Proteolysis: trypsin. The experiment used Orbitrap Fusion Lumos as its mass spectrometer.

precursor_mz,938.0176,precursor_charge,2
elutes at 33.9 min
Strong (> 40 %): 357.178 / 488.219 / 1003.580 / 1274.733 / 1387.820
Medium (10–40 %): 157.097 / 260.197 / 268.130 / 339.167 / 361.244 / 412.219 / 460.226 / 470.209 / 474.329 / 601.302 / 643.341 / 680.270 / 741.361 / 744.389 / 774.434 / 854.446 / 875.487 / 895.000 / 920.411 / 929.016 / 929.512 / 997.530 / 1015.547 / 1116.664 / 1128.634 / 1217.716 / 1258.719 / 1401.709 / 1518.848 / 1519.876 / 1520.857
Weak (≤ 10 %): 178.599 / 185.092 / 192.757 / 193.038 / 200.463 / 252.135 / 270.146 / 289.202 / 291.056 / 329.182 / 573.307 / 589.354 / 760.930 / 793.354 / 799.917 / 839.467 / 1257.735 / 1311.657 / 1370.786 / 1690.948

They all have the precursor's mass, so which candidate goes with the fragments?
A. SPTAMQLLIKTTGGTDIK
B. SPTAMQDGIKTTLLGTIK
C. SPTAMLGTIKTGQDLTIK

Answer: C
Matched b and y ions stand at 7 for A, 8 for B and 18 for C.

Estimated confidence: almost certain, 99%
Matched peaks: {"260.20": "y2", "361.24": "y3", "474.33": "y4", "589.35": "y5", "774.43": "y7", "875.49": "y8", "1003.58": "y9", "1116.66": "y10", "1217.72": "y11", "1274.73": "y12", "1387.82": "y13", "1518.85": "y14", "1690.95": "y16", "185.09": "b2", "357.18": "b4", "488.22": "b5", "601.30": "b6", "1401.71": "b14", "1370.79": "y13-NH3", "268.13": "b3-H2O", "339.17": "b4-H2O", "470.21": "b5-H2O", "741.36": "b8-H2O", "854.45": "b9-H2O", "799.92": "b16-NH3++", "157.10": "a2", "329.18": "a4", "460.23": "a5", "573.31": "a6", "929.02": "prec-H2O++", "929.51": "prec-NH3++", "252.14": "int. PTA-H2O", "270.15": "int. PTA"}